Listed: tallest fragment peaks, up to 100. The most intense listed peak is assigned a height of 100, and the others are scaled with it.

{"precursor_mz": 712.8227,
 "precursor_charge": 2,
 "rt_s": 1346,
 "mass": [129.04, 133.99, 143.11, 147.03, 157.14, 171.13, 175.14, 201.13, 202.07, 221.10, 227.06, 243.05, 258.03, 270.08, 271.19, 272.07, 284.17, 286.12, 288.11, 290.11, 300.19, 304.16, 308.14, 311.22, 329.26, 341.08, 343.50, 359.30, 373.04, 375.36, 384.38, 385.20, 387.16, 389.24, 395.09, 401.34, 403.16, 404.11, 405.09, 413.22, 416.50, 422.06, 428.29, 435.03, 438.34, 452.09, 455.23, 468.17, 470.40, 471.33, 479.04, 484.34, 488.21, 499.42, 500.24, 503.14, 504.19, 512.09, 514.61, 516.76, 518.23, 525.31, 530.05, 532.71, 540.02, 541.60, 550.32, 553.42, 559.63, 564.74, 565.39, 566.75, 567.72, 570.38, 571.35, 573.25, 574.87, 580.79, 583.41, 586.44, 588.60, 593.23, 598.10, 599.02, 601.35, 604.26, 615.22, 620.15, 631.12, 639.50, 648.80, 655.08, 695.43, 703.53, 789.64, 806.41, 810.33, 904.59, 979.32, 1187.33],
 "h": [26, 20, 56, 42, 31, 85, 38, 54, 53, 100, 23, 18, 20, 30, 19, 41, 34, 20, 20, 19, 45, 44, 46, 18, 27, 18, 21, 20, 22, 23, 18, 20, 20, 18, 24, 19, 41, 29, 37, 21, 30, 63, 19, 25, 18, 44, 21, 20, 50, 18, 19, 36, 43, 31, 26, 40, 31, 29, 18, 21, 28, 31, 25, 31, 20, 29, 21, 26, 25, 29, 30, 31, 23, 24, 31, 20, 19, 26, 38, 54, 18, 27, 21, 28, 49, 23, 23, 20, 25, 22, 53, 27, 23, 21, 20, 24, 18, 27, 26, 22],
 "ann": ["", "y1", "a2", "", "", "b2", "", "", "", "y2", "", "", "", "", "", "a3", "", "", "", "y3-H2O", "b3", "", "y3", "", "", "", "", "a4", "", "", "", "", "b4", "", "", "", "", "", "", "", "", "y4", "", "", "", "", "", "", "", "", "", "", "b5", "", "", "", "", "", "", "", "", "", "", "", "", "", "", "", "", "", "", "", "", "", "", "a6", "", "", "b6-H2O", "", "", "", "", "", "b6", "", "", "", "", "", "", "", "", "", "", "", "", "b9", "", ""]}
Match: VAESTISTDVNSSD [near certain]
Modifications: none; Calculated monoisotopic mass: 1423.6314 Da; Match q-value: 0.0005; Protein match: Platelet-activating factor acetylhydrolase plasma/intracellular isoform II (Ccel_2228, B8I4R6); Protein's organism: Ruminiclostridium cellulolyticum; Observed mass: 1423.631 Da; Termini: one end was not made by the enzyme; Residues the ladder does not order: V1-A2, S7-D9

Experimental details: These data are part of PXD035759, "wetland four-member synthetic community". Experimental condition: organism: Ruminiclostridium cellulolyticum + Desulfovibrio vulgaris + Methanospirillum hungatei + Methanosaeta concilii; strain: H10 + Hildenborough + JF-1 + GP6; material: cells (quad-culture cell pellet); medium: modified VM medium with 10 g/L cellulose. The proteins underwent trypsin digestion. Note that the data were acquired on LTQ Orbitrap Elite with HCD fragmentation. Fragment masses are of low resolution, good to about 0.5 m/z.